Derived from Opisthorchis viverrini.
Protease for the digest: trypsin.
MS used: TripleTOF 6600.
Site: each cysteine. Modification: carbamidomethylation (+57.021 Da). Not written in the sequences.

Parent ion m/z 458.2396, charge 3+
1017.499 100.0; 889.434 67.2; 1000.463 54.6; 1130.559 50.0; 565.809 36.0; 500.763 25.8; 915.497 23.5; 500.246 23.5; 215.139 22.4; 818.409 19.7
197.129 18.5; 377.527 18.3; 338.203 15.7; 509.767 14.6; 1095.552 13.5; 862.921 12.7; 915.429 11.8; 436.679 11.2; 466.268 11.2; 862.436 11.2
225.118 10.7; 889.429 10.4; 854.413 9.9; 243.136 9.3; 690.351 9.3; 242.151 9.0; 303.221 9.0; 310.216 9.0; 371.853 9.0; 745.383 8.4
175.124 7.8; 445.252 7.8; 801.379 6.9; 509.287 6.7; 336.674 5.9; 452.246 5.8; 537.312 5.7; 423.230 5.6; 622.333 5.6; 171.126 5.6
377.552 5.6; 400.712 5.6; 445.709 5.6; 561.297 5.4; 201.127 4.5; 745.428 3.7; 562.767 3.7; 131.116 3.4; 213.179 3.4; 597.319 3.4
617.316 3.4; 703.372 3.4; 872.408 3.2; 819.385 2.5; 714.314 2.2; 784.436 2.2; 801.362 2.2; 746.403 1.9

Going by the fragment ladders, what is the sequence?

Precursor (3+) at m/z 458.2396: neutral mass 1371.697 Da.

Reading the y ions from the C-terminus, with water plus a proton (19.018) as the start:
y1 175.124: +156.106 = R
y2 303.221: +128.097 = K
y4 561.297: +258.076 = a gap consistent with E + E
y5 690.351: +129.054 = E
y6 818.409: +128.058 = Q
y7 889.434: +71.025 = A
y8 1017.499: +128.065 = Q
From the last y ion up to MH+: 355.21 = a gap of unknown composition

The steps fix <355.21>QAQE<258.076>KR, where a mass stands for residues that they leave open.

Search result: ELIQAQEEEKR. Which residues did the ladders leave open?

The gap of 355.21 is ELI, calculated 355.211.
The gap of 258.076 is EE, calculated 258.085.
Whole peptide: calculated 1371.699 Da, measured 1371.697.

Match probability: 99%
Annotation: [(175.124, "y(1)"), (303.221, "y(2)"), (561.297, "y(4)"), (690.351, "y(5)"), (818.409, "y(6)"), (889.434, "y(7)"), (1017.499, "y(8)"), (1130.559, "y(9)"), (565.809, "y(9) 2+"), (622.333, "y(10) 2+"), (243.136, "b(2)"), (336.674, "y(5)-H2O 2+"), (801.379, "y(6)-NH3"), (400.712, "y(6)-H2O 2+"), (872.408, "y(7)-NH3"), (1000.463, "y(8)-NH3"), (500.246, "y(8)-H2O 2+"), (225.118, "b(2)-H2O"), (338.203, "b(3)-H2O"), (466.268, "b(4)-H2O"), (537.312, "b(5)-H2O"), (215.139, "a(2)"), (452.246, "p-H2O 3+"), (242.151, "int. IQ")]